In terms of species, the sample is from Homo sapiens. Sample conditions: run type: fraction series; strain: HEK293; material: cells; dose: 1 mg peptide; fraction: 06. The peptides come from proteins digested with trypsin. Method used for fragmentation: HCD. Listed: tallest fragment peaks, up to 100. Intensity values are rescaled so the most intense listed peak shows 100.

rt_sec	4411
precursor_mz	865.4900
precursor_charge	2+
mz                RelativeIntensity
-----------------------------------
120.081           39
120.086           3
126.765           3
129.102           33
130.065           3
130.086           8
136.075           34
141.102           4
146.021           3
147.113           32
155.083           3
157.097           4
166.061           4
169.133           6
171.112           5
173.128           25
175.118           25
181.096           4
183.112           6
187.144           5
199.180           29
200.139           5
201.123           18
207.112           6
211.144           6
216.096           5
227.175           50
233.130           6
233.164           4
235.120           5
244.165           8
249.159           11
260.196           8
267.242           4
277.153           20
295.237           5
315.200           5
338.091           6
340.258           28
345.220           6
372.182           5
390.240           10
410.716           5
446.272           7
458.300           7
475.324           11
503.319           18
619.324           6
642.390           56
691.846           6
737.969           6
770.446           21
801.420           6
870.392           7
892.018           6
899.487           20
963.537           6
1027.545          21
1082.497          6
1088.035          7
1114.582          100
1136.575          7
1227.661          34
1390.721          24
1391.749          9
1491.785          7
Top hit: ILLYISQQ(deam)QPVTVAR
How sure: near certain, 98%
Mods: deamidation on Q8 | Molecular formula: C79H132N20O23 | Theoretical neutral mass: 1728.9774 Da | Backbone bonds with an ion: 11 of 14 | Observed mass: 1728.965 Da | Order not shown by the fragments: P10-V11, V13-A14
Peak identities: 136.075 (imm(Y)), 171.112 (internal VA), 173.128 (internal IS-CO), 175.118 (y1), 183.112 (internal IS-H2O), 199.180 (a2), 201.123 (internal IS), 216.096 (internal SQ), 227.175 (b2), 249.159 (internal LY-CO), 277.153 (internal LY), 340.258 (b3), 345.220 (y3), 446.272 (y4), 475.324 (a4), 503.319 (b4), 642.390 (y6), 770.446 (y7), 899.487 (y8), 1027.545 (y9), 1114.582 (y10), 1227.661 (y11), 1390.721 (y12)